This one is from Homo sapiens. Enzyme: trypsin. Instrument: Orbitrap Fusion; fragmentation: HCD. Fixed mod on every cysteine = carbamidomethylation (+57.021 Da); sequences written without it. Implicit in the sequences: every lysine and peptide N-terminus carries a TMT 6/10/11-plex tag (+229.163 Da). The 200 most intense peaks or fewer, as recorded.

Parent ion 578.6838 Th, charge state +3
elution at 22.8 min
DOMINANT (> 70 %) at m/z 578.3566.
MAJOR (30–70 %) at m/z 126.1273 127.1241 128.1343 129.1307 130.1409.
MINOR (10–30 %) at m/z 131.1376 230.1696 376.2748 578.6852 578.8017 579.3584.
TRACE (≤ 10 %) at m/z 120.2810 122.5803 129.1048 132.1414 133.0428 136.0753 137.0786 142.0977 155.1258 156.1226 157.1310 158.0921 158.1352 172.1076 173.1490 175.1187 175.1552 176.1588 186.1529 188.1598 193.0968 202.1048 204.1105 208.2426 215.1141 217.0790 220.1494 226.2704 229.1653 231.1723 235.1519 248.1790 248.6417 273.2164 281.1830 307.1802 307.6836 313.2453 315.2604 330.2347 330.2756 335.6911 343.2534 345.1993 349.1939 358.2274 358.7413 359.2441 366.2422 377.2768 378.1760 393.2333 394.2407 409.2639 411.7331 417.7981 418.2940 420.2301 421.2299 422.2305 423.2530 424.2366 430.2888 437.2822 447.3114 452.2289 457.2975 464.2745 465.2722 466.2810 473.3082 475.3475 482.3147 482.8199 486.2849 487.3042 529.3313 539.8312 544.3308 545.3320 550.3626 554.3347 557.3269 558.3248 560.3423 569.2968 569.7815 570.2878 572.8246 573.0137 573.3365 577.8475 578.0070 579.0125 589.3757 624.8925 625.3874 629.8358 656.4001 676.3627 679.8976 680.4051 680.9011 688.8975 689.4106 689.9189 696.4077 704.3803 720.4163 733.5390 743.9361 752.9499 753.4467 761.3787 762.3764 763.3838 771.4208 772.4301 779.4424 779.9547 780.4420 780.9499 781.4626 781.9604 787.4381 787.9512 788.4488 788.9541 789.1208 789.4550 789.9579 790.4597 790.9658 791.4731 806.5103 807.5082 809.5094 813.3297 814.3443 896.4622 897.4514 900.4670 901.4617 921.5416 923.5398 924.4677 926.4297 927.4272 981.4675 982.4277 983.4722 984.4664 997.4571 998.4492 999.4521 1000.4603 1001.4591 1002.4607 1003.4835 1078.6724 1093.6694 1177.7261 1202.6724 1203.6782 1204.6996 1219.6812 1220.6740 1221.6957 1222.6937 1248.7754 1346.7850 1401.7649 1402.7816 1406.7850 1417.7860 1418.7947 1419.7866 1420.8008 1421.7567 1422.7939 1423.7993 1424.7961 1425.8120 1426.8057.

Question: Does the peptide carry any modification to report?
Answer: No.

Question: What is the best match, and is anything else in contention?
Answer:
#1 QQAVDETKK (secure, 99%)

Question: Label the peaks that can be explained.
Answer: 376.2748 y1 | 733.5390 y2 | 417.7981 y3^2 | 482.3147 y4^2 | 1078.6724 y5 | 539.8312 y5^2 | 1177.7261 y6 | 589.3757 y6^2 | 1248.7754 y7 | 624.8925 y7^2 | 688.8975 y8^2 | 358.2274 b1 | 486.2849 b2 | 557.3269 b3 | 656.4001 b4 | 771.4208 b5 | 900.4670 b6 | 679.8976 b8^2 | 359.2441 y1-17 | 473.3082 y4-18^2 | 330.2347 a1 | 529.3313 a3 | 573.0137 precursor-17^3 | 578.6852 precursor^3 | 230.1696 intact tag | 126.1273 reporter ion | 127.1241 reporter ion | 128.1343 reporter ion | 129.1307 reporter ion | 130.1409 reporter ion | 131.1376 reporter ion | 132.1414 reporter ion iso1 | 231.1723 intact tag iso1 | 377.2768 y1 iso1 | 482.8199 y4^2 iso1 | 558.3248 b3 iso1 | 680.4051 b8^2 iso1 | 680.9011 b8^2 iso2 | 772.4301 b5 iso1

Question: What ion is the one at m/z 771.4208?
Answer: What appears at m/z 771.4208 is b5, namely the first 5 residues (QQAVD), charge 1+.

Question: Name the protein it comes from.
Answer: MYND-type zinc finger-containing chromatin reader ZMYND8 (ZMYND8, Q9ULU4), residues 1016 to 1024.

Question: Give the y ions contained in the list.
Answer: y1, y2, y3, y4, y5, y6, y7 and y8.

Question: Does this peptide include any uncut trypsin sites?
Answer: 1 altogether: after K8.